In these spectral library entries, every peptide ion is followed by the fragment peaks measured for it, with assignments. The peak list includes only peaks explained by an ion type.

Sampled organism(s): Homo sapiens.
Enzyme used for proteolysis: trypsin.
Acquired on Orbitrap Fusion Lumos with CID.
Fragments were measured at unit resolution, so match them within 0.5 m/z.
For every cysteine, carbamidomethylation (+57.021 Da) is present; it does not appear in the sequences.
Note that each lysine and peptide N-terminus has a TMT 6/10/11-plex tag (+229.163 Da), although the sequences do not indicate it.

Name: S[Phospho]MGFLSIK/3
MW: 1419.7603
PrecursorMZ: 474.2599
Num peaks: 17
288.8 13 y3++
345.3 9 y4++
359.2 3 y1-NH3
376.3 100 y1
423.3 30 b5++
430.2 6 b2-H3PO4
457.6 34 b6-H2O++
466.7 18 b6++
468.2 24 p-H2O+++
489.3 24 y2
490.4 3 y2 isotope
514.3 64 b7-H2O++
523.3 24 b7++
576.3 32 y3
732.1 31 b4
845.3 19 b5
914.3 13 b6-H2O
Confidence in the match: 99%

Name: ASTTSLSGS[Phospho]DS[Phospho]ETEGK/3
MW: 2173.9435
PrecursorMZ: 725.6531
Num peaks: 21
376.2 10 y1
433.2 100 y2
434.3 8 y2 isotope
559.8 8 b10-H3PO4++
562.3 51 y3
563.2 7 y3 isotope
590.3 10 b4
600.7 17 y9-H3PO4++
644.1 16 y10-H3PO4++
663.4 33 y4
707.9 46 b12-H3PO4++
758.1 29 b13-H3PO4++
790.2 44 b6
791.3 12 b6 isotope
807.2 24 b13++
822.8 41 b14-H3PO4++
851.3 14 b15-H3PO4++
862.7 26 b14-H2O++
871.7 19 b14++
877.3 27 b7
1216.4 5 b10
Confidence in the match: 90%
Other possibilities: ASTTSLS[Phospho]GSDS[Phospho]ETEGK (prob. 5%)

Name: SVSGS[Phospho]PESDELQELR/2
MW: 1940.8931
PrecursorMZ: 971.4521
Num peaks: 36
288.2 7 y2
317.2 6 b1
388.2 5 a2
416.3 10 b2
503.3 11 b3
545.2 5 y4
560.4 8 b4
629.2 82 b5-H3PO4
658.3 19 y5
769.3 9 y6-H2O
787.4 59 y6
788.4 4 y6 isotope
855.3 12 b7-H3PO4
902.2 9 y7
942.3 9 b8-H3PO4
953.3 26 b7
962.4 24 p-H2O++
989.4 23 y8
1022.3 4 b8-H2O
1057.4 31 b9-H3PO4
1058.6 6 b9-H3PO4 isotope
1155.3 15 b9
1186.4 10 b10-H3PO4
1197.6 8 y10-H2O
1215.6 100 y10
1284.5 10 b10 or y11-H3PO4
1299.5 7 b11-H3PO4
1341.6 13 y12-H3PO4
1364.5 4 y11-H2O
1427.6 4 b12-H3PO4
1428.6 17 y13-H3PO4
1526.7 7 y13
1556.8 14 b13-H3PO4
1654.6 5 b13
1669.7 6 b14-H3PO4
1767.8 7 b14
Confidence in the match: 99%

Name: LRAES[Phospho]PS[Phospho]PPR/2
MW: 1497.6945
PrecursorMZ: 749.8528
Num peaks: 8
369.2 83 y3
499.3 23 b2
535.4 57 y5-H3PO4
570.3 19 b3
633.2 26 y5
740.8 49 p-H2O++
768.3 83 b5-H3PO4
1032.4 100 b7-H3PO4
Confidence in the match: 99%